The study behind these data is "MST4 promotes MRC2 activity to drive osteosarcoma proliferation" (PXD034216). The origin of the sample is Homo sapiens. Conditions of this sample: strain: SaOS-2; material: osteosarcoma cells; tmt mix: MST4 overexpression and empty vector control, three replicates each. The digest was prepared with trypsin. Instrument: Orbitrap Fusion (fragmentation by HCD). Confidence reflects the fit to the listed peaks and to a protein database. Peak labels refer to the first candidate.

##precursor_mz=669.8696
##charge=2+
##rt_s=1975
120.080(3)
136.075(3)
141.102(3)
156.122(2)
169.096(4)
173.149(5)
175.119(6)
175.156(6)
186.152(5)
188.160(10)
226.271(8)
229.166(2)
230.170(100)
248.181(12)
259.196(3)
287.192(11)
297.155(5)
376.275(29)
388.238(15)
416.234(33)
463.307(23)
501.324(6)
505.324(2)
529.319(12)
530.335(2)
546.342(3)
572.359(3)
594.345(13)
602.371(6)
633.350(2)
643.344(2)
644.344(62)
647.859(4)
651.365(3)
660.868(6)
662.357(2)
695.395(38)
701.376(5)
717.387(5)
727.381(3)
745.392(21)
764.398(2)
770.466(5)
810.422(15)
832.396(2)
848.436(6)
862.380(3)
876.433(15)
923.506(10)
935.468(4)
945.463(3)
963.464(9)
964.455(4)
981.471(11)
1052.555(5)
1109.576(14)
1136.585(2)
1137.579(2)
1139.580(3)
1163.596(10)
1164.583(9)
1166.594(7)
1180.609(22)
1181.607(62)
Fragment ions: y(1) (376.28), y(2) (463.31), y(3) (594.35), y(4) (695.40), y(5) (810.42), y(6) (923.51), y(7) (1052.56), b(1) (287.19), b(2) (416.23), b(3) (529.32), b(4) (644.34), b(5) (745.39), b(6) (876.43), b(7) (963.46), b(5)-H2O (727.38), a(1) (259.20), a(2) (388.24), a(3) (501.32), a(6) (848.44), a(7) (935.47), precursor-H2O++ (660.87), whole tag (230.17)
Peptide call: (+229.16)-GELDTMSK(+229.16)
ID confidence: 99%
Mods: a TMT 6/10/11-plex tag on the N-terminus and a TMT 6/10/11-plex tag on K8 | Error: -1.5 ppm | Share of listed intensity explained: 62% | Cleavages seen: 7 of 7 | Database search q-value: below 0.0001 | Taxon: Homo sapiens | Measured neutral mass: 1337.725 Da